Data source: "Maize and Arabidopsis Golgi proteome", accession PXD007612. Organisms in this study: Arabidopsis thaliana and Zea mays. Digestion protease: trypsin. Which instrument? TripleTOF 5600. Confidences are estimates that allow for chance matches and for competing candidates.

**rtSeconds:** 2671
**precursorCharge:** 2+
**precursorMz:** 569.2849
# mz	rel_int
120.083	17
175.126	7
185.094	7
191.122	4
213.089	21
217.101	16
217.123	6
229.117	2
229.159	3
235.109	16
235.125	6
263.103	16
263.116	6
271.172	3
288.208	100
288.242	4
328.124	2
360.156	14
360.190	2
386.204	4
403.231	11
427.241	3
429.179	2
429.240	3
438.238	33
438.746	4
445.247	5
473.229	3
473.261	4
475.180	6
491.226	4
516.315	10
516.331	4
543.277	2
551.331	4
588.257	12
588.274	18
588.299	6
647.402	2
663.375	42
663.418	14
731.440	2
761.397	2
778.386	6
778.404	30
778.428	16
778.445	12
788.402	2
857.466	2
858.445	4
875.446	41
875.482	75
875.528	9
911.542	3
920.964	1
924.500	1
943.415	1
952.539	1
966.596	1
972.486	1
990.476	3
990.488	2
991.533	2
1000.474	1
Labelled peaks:
- 288.208: y2 +IR
- 403.231: y3 +D
- 516.315: y4 +I
- 663.375: y5 +F
- 778.404: y6 +D
- 875.446: y7 +P
- 438.238: y7(2+)
- 990.488: y8 +D
- 263.103: b2 +FD
- 360.156: b3 +P
- 475.180: b4 +D
- 271.172: y2-NH3
- 386.204: y3-NH3
- 761.397: y6-NH3
- 857.466: y7-H2O
- 858.445: y7-NH3
- 429.240: y7-H2O(2+)
- 972.486: y8-H2O
- 235.109: a2
- 185.094: int(DP-CO)
- 213.089: int(DP)
- 229.117: int(ID)
- 588.274: int(PDFID)
- 120.083: imm. F
- 438.746: y7(2+) M+1
Sequence: FDPDFIDIR (confidence 99%)
Modified residues: none
Elemental formula: C53H76N12O16
Monoisotopic mass: 1136.5502 Da
Precursor mass error: +4.4 ppm
Stretches of unproven order: I8-R9